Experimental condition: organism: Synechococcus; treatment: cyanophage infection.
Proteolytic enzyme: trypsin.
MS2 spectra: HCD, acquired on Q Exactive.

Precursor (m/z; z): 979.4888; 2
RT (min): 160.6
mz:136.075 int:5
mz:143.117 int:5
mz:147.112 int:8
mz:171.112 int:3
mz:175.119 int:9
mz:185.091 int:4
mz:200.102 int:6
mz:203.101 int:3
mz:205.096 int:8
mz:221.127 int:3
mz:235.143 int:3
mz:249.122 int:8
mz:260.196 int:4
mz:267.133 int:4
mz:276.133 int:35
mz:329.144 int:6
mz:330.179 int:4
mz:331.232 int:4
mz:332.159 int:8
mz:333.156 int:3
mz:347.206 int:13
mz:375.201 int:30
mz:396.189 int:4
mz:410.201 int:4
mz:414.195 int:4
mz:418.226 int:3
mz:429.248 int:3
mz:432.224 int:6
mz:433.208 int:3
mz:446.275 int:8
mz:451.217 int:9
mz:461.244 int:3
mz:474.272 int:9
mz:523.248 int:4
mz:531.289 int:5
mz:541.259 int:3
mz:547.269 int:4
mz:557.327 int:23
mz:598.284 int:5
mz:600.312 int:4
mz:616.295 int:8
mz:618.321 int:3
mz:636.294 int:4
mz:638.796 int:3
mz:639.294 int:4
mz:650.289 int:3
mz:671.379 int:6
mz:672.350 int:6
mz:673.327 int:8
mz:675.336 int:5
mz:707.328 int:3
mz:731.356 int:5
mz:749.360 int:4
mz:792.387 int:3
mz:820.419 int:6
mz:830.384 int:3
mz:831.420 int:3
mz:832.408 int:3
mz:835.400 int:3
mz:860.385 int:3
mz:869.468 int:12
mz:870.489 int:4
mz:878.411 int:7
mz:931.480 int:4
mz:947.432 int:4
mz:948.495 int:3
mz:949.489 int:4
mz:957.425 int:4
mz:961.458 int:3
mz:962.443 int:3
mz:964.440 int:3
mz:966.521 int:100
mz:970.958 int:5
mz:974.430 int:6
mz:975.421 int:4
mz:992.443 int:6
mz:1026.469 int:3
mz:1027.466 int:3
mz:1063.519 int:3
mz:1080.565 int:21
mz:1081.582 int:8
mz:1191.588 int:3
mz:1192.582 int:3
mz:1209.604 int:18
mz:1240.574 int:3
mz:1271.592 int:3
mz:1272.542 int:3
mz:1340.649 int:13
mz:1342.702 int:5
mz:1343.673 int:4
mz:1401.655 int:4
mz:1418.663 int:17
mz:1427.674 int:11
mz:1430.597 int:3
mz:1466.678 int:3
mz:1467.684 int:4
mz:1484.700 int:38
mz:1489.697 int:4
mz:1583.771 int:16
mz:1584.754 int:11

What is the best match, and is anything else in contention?
GFAVVGSMENPPTNPEAIK [99%]

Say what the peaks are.
y1 +K: 147.11
y2 +I: 260.20
y3 +A: 331.23
y5 +PE: 557.33
y8 +PTN: 869.47
y9 +P: 966.52
y10 +N: 1080.57
y11 +E: 1209.60
y12 +M: 1340.65
y13 +S: 1427.67
y14 +G: 1484.70
y15 +V: 1583.77
y15(2+): 792.39
b2 +GF: 205.10
b3 +A: 276.13
b4 +V: 375.20
b5 +V: 474.27
b6 +G: 531.29
b7 +S: 618.32
b8 +M: 749.36
b9 +E: 878.41
b10 +N: 992.44
y9-NH3: 949.49
y11-H2O: 1191.59
y11-NH3: 1192.58
y14-H2O: 1466.68
y14-NH3: 1467.68
b7-H2O: 600.31
b8-H2O: 731.36
b9-H2O: 860.39
b10-H2O: 974.43
b10-NH3: 975.42
a4: 347.21
a5: 446.28
int AV-CO: 143.12
int AV: 171.11
int NPPT: 410.20
int PPTNPE: 636.29